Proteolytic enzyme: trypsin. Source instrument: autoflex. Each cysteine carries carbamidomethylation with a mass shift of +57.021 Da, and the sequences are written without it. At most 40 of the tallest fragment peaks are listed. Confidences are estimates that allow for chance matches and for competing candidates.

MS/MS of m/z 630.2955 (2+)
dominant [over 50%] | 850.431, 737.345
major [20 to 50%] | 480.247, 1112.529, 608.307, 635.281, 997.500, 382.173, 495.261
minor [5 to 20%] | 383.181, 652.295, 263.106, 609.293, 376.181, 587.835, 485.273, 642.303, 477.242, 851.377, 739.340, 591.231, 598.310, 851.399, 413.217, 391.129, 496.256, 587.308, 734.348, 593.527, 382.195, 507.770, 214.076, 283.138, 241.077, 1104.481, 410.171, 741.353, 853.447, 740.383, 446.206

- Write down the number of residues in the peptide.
  It contains 10 residues.

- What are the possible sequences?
  FN(+0.98)FLEQAFDK
Match probability: 99%

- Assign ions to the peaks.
  263.106  b2
382.173  a3
410.171  b3
480.247  y4
608.307  y5
635.281  b5-NH3
652.295  b5
737.345  y6
850.431  y7
851.399  b7
997.500  y8
1112.529  y9

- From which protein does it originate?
  BTB/POZ domain-containing protein KCTD12 (KCTD12, Q96CX2), residues 274 to 283.

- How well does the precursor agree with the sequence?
  The calculated m/z is 630.3008, so the error is -8.4 ppm.

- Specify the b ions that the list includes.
  b2, b3, b5 and b7.

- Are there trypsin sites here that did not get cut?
  The peptide contains none.